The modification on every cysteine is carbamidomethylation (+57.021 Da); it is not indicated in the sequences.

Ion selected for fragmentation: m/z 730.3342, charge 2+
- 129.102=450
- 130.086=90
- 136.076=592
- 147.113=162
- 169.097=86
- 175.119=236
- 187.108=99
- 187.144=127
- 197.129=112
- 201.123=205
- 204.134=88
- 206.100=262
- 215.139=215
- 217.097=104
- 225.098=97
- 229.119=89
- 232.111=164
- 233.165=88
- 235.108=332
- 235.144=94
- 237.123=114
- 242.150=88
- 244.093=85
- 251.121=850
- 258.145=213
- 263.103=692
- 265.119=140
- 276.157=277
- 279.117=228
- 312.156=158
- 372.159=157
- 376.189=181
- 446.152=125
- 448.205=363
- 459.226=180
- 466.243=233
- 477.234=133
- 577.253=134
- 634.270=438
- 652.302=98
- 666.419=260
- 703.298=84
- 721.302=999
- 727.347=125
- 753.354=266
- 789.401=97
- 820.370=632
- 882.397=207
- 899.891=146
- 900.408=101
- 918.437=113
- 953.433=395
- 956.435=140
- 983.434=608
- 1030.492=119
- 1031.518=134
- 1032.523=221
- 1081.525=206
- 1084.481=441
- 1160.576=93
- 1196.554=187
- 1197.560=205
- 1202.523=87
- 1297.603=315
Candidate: FN(deam)LTYVSGEGDEK
Est. probability: 0.98
Other contenders: -
Modified residues: deamidation on N2 | Mass error: +1.6 ppm | Cleavages seen: 10 of 12 | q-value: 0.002
Fragment matches:
y1-H2O	129.102
y1-NH3	130.086
immonium Y	136.076
y1	147.113
VS-H2O internal	169.097
VS internal	187.108
LT-CO internal	187.144
LT-H2O internal	197.129
N(deam)L-CO internal	201.123
LT internal	215.139
N(deam)L internal	229.119
a2	235.108
TY-CO internal	237.123
GEG internal	244.093
y2-H2O	258.145
b2	263.103
TY internal	265.119
y2	276.157
b3	376.189
y4	448.205
b4-H2O	459.226
b4	477.234
y5	577.253
y6	634.270
y7-H2O	703.298
y7	721.302
y8	820.370
y9	983.434
y10	1084.481
y11	1197.560

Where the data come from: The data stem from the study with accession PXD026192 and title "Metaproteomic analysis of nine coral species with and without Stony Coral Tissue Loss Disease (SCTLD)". Metaproteomic survey of the coral holobiont in nine reef-building coral species sampled as apparently healthy colonies or colonies with Stony Coral Tissue Loss Disease (SCTLD), to find molecular traits of disease progression shared across species. The runs here cover six species. Sample details: organism: Pseudodiploria clivosa; material: coral nubbin (tissue with skeleton). Digestion: trypsin. Instrument of acquisition: Orbitrap Fusion Lumos.